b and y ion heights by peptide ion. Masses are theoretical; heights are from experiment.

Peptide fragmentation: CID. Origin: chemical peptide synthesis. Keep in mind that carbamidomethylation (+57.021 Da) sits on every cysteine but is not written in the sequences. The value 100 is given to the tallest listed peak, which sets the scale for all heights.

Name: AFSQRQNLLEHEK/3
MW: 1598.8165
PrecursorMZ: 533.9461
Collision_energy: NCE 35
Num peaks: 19
219.113 5 b2
276.155 1 y2
328.174 1 y5^2
384.716 1 y6^2
413.214 3 y3
416.707 2 b7^2
473.249 9 b8^2
505.767 2 y8^2
542.257 5 y4
583.817 3 y9^2
647.847 9 y10^2
655.341 18 y5
662.841 3 b11^2
691.363 100 y11^2
718.363 2 b6
727.363 5 b12^2
764.897 4 y12^2
768.425 3 y6
832.406 2 b7

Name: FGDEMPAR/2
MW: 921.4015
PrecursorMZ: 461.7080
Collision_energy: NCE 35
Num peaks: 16
175.119 6 y1
205.097 19 b2
246.156 3 y2
302.150 3 y5^2
320.124 30 b3
343.209 100 y3
359.663 4 y6^2
388.174 2 y7^2
449.167 26 b4
474.249 60 y4
580.207 28 b5
603.292 34 y5
677.260 1 b6
718.319 57 y6
748.297 2 b7
775.340 33 y7

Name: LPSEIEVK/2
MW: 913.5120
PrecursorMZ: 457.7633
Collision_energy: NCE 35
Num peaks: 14
147.113 2 y1
211.144 11 b2
246.181 15 y2
298.176 1 b3
352.695 2 y6^2
375.224 1 y3
401.221 100 y7^2
427.219 2 b4
488.308 4 y4
617.350 2 y5
669.345 14 b6
704.383 24 y6
768.414 2 b7
801.435 13 y7